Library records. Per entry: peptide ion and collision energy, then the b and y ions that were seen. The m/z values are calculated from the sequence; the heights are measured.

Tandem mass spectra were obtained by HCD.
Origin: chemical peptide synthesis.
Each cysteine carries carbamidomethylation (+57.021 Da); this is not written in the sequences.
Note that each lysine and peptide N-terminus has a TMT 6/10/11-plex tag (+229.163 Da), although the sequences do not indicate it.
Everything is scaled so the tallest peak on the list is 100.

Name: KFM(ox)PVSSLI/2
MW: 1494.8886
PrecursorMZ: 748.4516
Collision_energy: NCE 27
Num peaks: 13
245.186 5 y2
332.218 1 y3
419.250 1 y4
489.796 2 b4^2
539.330 46 b5^2
582.846 30 b6^2
587.428 5 b1
615.371 9 y6
626.362 54 b7^2
682.904 100 b8^2
734.497 2 b2
881.532 7 b3
1077.653 2 b5

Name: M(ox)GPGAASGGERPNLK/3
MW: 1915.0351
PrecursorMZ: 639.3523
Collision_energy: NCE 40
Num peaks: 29
350.731 11 y4^2
376.276 39 y1
377.206 12 b1
428.782 24 y5^2
434.227 6 b2
489.360 22 y2
493.303 1 y6^2
521.814 4 y7^2
550.325 20 y8^2
588.301 6 b4
593.841 12 y9^2
603.403 17 y3
608.801 2 b11^2
629.359 16 y10^2
659.338 9 b5
664.878 10 y11^2
693.389 12 y12^2
700.456 96 y4
730.376 5 b6
741.915 65 y13^2
770.426 100 y14^2
817.408 2 b7
856.557 3 y5
874.429 2 b8
1099.642 6 y8
1186.674 11 y9
1257.711 9 y10
1482.823 1 y13
1540.774 17 b14

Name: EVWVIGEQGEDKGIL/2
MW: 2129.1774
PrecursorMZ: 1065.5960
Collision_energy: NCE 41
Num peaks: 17
359.213 100 b1
458.281 85 b2
644.361 75 b3
659.465 30 y4
743.429 39 b4
774.492 8 y5
856.513 9 b5
903.535 2 y6
913.534 3 b6
943.507 1 b13^2
960.556 6 y7
1042.577 4 b7
1088.615 1 y8
1217.657 1 y9
1227.657 1 b9
1274.679 6 y10
1387.763 2 y11